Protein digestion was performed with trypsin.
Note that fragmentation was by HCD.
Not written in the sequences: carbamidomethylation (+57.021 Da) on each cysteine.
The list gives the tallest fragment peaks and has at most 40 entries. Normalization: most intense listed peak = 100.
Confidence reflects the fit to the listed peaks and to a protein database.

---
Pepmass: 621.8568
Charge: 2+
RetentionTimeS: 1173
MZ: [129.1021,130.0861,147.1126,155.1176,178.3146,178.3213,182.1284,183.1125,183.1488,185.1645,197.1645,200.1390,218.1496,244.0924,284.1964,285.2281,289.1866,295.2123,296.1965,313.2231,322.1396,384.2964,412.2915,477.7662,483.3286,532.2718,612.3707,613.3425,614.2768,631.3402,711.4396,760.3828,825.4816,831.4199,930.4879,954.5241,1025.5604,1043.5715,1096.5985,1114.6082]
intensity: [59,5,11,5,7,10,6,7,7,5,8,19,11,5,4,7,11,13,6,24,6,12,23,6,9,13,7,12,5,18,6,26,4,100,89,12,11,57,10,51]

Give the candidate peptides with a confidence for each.
KAIVAEVNEAAK, probability 0.99

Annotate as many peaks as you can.
y1 (147.1126), y2 (218.1496), y3 (289.1866), y5 (532.2718), y6 (631.3402), y7 (760.3828), y8 (831.4199), y9 (930.4879), y10 (1043.5715), y11 (1114.6082), b2 (200.1390), b3 (313.2231), b4 (412.2915), b5 (483.3286), b6 (612.3707), b7 (711.4396), b8 (825.4816), b9 (954.5241), b9++ (477.7662), b10 (1025.5604), b11 (1096.5985), y1-H2O (129.1021), y1-NH3 (130.0861), b2-H2O (182.1284), b2-NH3 (183.1125), b3-H2O (295.2123), b3-NH3 (296.1965), a3 (285.2281), a4 (384.2964), prec-NH3++ (613.3425), int(NE) (244.0924), int(AIV) (284.1964)

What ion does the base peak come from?
m/z 831.4199: y8, the last 8 residues (AEVNEAAK), charge 1+.